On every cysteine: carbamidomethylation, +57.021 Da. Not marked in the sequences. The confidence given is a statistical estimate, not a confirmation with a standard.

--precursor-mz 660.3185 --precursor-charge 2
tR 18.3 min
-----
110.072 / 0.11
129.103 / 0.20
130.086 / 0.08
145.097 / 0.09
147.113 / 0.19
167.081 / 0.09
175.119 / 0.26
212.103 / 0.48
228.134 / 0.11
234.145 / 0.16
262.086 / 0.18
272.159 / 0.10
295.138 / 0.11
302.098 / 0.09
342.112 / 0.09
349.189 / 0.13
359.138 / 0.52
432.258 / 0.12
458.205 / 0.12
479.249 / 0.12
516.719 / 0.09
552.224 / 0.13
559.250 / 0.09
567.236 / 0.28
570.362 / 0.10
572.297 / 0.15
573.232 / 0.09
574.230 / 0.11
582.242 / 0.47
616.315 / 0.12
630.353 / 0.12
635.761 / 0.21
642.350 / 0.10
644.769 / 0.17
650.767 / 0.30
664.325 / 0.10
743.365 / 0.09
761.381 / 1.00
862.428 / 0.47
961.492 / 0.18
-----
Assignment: PNM(ox)VTPGQSSASK 99%
Modifications: oxidation on M3; Theoretical neutral mass: 1318.6187 Da; Mass error: +2.8 ppm; Explained intensity: 54%; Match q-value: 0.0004; Protein's organism: Caenorhabditis elegans; Observed mass: 1318.622 Da; Order not fixed by the main ion series: P1-N2, G7-Q8, S9-A11
Marked peaks: y1 147.113, y2 234.145, y5 479.249, y7 664.325, y8 761.381, y9 862.428, y10 961.492, b2 212.103, b3 359.138, b4 458.205, b5 559.250, y1-H2O 129.103, y1-NH3 130.086, y8-H2O 743.365, b3-CH4SO 295.138, b3-NH3 342.112, internal-NM(ox) 262.086

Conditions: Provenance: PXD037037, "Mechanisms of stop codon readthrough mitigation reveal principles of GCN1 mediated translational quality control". The study's record names Caenorhabditis elegans and Homo sapiens. Proteins were cut into peptides with trypsin. The peptide ions were fragmented by HCD; the mass spectrometer was Q Exactive HF.